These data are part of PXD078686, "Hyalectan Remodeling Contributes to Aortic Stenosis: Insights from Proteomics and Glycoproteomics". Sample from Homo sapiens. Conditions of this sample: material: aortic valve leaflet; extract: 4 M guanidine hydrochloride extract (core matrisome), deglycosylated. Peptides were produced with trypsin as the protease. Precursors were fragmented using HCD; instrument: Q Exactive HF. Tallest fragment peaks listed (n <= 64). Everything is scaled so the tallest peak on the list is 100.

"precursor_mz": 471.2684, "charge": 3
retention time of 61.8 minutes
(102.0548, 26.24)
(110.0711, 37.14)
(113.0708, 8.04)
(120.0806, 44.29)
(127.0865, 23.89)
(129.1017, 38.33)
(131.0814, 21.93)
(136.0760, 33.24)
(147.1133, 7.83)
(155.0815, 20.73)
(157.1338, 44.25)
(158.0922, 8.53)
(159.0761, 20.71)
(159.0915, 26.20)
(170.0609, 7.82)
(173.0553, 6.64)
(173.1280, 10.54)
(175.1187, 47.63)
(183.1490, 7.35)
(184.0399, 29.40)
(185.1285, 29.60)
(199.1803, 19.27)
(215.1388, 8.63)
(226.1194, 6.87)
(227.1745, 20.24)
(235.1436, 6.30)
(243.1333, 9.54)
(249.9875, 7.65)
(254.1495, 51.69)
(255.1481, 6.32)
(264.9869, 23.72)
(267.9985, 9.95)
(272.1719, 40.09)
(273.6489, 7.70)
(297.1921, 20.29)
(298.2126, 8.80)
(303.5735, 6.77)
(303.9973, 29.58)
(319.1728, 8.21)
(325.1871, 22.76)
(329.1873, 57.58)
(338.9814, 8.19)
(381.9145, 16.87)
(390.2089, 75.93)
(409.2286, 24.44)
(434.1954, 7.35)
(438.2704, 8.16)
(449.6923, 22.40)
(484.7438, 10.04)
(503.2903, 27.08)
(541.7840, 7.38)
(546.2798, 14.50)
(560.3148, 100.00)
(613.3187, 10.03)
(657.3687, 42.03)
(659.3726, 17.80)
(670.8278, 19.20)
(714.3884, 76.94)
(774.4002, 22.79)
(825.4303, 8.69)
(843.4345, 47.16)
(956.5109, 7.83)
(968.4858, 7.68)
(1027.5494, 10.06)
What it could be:
1) GTLLALEGPGLSQR (secure)
PTMs: none; Formula: C61H106N18O20; Calculated monoisotopic mass: 1410.7831 Da; Precursor mass error: +0.2 ppm; Backbone bonds with an ion: 10 of 13; Source protein: Thrombospondin-2 (THBS2, P35442); Precursor neutral mass: 1410.783 Da; Order not fixed by the main ion series: G1-T2, S12-Q13
Fragment assignments:
y5	560.3148
y7	714.3884
y3	390.2089
y6++	329.1873
b3-H2O	254.1495
y1	175.1187
y8	843.4345
int LA-CO	157.1338
y6	657.3687
int LA	185.1285
y4	503.2903
Imm-E	102.0548
int GP-CO	127.0865
int GPGL	325.1871
a2	131.0814
int GP	155.0815
b2	159.0761
int LL	227.1745
int LL-CO	199.1803
y10	1027.5494
int LE	243.1333
int LLA	298.2126
int TL	215.1388
y1-NH3	158.0922
b5-H2O	438.2704
y9	956.5109